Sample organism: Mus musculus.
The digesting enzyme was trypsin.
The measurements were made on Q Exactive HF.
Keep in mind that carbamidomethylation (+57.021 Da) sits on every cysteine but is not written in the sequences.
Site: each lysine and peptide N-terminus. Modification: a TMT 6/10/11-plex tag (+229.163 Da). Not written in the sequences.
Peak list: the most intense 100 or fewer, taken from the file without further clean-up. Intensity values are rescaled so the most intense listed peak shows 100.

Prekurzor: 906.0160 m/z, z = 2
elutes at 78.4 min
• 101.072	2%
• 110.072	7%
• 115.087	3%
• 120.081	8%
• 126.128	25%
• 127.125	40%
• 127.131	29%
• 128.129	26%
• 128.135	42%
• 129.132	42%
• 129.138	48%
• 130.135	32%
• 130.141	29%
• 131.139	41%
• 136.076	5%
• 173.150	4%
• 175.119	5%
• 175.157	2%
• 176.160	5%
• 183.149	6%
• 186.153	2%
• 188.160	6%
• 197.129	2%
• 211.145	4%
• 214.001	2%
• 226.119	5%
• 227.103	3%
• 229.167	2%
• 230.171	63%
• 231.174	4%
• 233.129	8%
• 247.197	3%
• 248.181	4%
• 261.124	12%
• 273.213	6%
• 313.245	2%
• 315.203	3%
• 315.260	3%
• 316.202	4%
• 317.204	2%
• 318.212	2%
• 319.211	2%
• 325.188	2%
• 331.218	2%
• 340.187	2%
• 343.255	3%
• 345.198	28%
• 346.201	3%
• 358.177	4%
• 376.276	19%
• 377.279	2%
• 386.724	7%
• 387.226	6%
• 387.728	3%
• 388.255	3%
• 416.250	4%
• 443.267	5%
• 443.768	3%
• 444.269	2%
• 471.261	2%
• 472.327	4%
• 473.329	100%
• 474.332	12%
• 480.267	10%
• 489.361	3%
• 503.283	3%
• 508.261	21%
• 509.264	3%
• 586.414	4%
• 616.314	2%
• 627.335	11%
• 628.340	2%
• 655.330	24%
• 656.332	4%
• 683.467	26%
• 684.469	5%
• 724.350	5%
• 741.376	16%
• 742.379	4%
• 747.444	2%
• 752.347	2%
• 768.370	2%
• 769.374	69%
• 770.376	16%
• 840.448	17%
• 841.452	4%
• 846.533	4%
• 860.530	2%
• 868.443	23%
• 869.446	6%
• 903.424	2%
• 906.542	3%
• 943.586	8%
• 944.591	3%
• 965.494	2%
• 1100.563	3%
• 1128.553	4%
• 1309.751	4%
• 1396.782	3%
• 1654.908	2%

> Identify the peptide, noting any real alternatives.
DYFNVPYPLPK (99%)

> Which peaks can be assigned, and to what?
473.329 → y2
769.374 → b4
230.171 → tag ion
129.138 → reporter
129.132 → reporter
128.135 → reporter
131.139 → reporter
127.125 → reporter
130.135 → reporter
130.141 → reporter
127.131 → reporter
345.198 → b1
128.129 → reporter
683.467 → y4
126.128 → reporter
655.330 → b3
868.443 → b5
508.261 → b2
376.276 → y1
840.448 → a5
741.376 → a4
770.376 → b4 isotope
474.332 → y2 isotope
261.124 → internal PY
627.335 → a3
480.267 → a2
233.129 → internal PY-28
120.081 → immonium F
943.586 → y6
869.446 → b5 isotope
183.149 → internal PL-28
136.076 → immonium Y
684.469 → y4 isotope
358.177 → internal PYP
211.145 → internal PL
656.332 → b3 isotope
586.414 → y3
841.452 → a5 isotope
1128.553 → b7
742.379 → a4 isotope
846.533 → y5
231.174 → tag ion isotope
509.264 → b2 isotope
944.591 → y6 isotope
1100.563 → a7
346.201 → b1 isotope
471.261 → internal PYPL
628.340 → a3 isotope
965.494 → b6
197.129 → internal VP
377.279 → y1 isotope
752.347 → b4-17

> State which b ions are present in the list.
b1, b2, b3, b4, b5, b6 and b7.

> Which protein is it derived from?
Puromycin-sensitive aminopeptidase (Npepps, Q11011), residues 295 to 305.

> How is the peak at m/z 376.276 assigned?
m/z 376.276 = y1; the last residue (K), charge 1+.

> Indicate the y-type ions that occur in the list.
y1, y2, y3, y4, y5 and y6.